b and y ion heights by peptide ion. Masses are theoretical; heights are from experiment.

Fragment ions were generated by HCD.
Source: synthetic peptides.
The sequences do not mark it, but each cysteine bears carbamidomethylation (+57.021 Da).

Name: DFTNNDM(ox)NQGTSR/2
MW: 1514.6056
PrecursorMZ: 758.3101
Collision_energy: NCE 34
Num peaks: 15
175.119 25 y1
262.151 42 y2
263.103 52 b2
363.199 23 y3
364.150 14 b3
420.220 100 y4
519.717 2 y9^2
548.279 37 y5
592.236 5 b5
662.322 55 y6
809.357 30 y7
924.384 27 y8
1038.427 26 y9
1152.470 18 y10
1253.517 8 y11

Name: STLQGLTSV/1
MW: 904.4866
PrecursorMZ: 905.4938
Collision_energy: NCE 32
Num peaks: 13
189.087 51 b2
205.118 21 y2
302.171 20 b3
306.166 28 y3
419.250 6 y4
430.230 40 b4
476.271 9 y5
487.251 100 b5
600.335 44 b6
604.330 34 y6
701.383 27 b7
717.414 12 y7
788.415 8 b8

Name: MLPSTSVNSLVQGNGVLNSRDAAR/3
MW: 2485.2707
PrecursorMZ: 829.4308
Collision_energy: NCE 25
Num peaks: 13
245.132 12 b2
317.193 2 y3
615.321 5 y12^2
679.350 10 y13^2
728.884 12 y14^2
785.426 7 y15^2
828.942 24 y16^2
885.964 38 y17^2
935.498 12 y18^2
979.014 21 y19^2
1029.538 24 y20^2
1073.054 19 y21^2
1121.580 100 y22^2

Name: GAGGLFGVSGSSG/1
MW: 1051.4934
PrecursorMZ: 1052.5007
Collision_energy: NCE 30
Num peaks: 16
163.071 22 y2
186.087 9 b3
243.109 57 b4
250.103 19 y3
356.193 100 b5
394.157 82 y5
493.225 30 y6
503.261 45 b6
550.247 54 y7
560.283 90 b7
659.351 78 b8
697.315 80 y8
746.383 38 b9
803.405 18 b10
890.437 12 b11
924.442 13 y11

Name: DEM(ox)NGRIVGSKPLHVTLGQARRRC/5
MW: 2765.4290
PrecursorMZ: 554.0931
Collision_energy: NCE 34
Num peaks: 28
179.048 93 y1
240.134 3 y5^3
245.077 98 b2
335.150 8 y2
360.142 26 b6^2
392.112 20 b3
406.228 13 y10^3
416.685 5 b7^2
434.215 4 b12^3
451.914 77 y11^3
489.609 7 y12^3
491.251 3 y3
508.780 14 y8^2
521.960 100 y13^3
559.304 80 y9^2
564.658 9 y14^3
593.669 4 y15^3
608.838 96 y10^2
612.676 51 y16^3
645.699 15 y17^3
677.368 52 y11^2
683.393 5 y18^3
719.278 13 b6
733.910 13 y12^2
775.891 3 b14^2
782.436 66 y13^2
832.362 10 b7
918.510 3 y16^2